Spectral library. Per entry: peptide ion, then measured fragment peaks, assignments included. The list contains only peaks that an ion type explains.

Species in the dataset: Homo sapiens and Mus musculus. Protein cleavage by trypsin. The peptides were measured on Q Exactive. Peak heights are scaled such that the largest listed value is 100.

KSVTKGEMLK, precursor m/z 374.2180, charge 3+
<peaks>
84.04; 2 = E-H2O immonium
84.08; 100 = K-NH3 immonium
86.10; 10 = L/I immonium
101.11; 2 = a1
102.06; 1 = E immonium
104.05; 4 = M immonium
129.10; 48 = y1-H2O
130.09; 11 = y1-NH3
147.11; 13 = y1
199.11; 2 = b2-NH3
260.20; 3 = y2
298.18; 1 = b3-NH3
315.20; 2 = b3
318.11; 3 = GEM internal
353.20; 1 = y6++
368.54; 8 = parent-NH3+++
391.24; 3 = y3
398.24; 2 = b4-H2O
403.73; 4 = y7++
453.26; 2 = y8++
487.77; 2 = b9++
496.78; 10 = y9++
520.28; 1 = y4
559.29; 1 = y5-H2O
577.30; 12 = y5
705.40; 3 = y6
806.45; 7 = y7
</peaks>
Confidence in the match: 99%